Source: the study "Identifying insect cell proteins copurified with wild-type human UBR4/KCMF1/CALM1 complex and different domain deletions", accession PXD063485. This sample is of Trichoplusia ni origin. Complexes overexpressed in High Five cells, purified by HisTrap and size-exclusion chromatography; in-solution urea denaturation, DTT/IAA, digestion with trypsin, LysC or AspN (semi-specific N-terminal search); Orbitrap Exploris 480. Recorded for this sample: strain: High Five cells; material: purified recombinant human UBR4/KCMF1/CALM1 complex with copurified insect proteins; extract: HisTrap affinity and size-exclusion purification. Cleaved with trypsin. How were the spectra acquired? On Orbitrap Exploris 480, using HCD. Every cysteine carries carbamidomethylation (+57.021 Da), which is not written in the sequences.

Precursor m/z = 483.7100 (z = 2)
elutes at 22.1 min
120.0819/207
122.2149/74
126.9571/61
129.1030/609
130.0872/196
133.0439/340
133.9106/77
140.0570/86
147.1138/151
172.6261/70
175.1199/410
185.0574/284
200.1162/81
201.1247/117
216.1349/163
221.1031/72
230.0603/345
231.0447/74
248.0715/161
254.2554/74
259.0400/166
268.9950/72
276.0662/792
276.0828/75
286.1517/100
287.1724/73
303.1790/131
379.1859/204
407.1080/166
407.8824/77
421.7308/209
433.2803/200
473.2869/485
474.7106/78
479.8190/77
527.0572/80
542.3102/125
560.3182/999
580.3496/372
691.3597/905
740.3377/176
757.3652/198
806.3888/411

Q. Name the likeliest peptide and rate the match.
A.
- CDMSGLQR [secure, 99%]

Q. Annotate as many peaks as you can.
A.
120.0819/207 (unassigned)
122.2149/74 (unassigned)
126.9571/61 (unassigned)
129.1030/609 (unassigned)
130.0872/196 (unassigned)
133.0439/340 (a1)
133.9106/77 (unassigned)
140.0570/86 (unassigned)
147.1138/151 (unassigned)
172.6261/70 (unassigned)
175.1199/410 (y1)
185.0574/284 (unassigned)
200.1162/81 (unassigned)
201.1247/117 (unassigned)
216.1349/163 (unassigned)
221.1031/72 (unassigned)
230.0603/345 (unassigned)
231.0447/74 (unassigned)
248.0715/161 (a2)
254.2554/74 (unassigned)
259.0400/166 (unassigned)
268.9950/72 (unassigned)
276.0662/792 (b2)
276.0828/75 (unassigned)
286.1517/100 (y2-NH3)
287.1724/73 (unassigned)
303.1790/131 (y2)
379.1859/204 (unassigned)
407.1080/166 (b3)
407.8824/77 (unassigned)
421.7308/209 (unassigned)
433.2803/200 (unassigned)
473.2869/485 (y4)
474.7106/78 (prec-H2O(2+))
479.8190/77 (unassigned)
527.0572/80 (unassigned)
542.3102/125 (y5-H2O)
560.3182/999 (y5)
580.3496/372 (unassigned)
691.3597/905 (y6)
740.3377/176 (unassigned)
757.3652/198 (unassigned)
806.3888/411 (y7)

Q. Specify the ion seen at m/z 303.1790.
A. The peak at m/z 303.1790 is the ion y2, which here means the last 2 residues (QR), charge 1+.

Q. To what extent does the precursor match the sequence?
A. The m/z calculates to 483.7102, so the error is -0.5 ppm.

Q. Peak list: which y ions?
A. y1, y2, y4, y5, y6 and y7.

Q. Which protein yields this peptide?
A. ATP-dependent helicase brm (LOC113492515, A0A7E5VBY5), residues 1100 to 1107.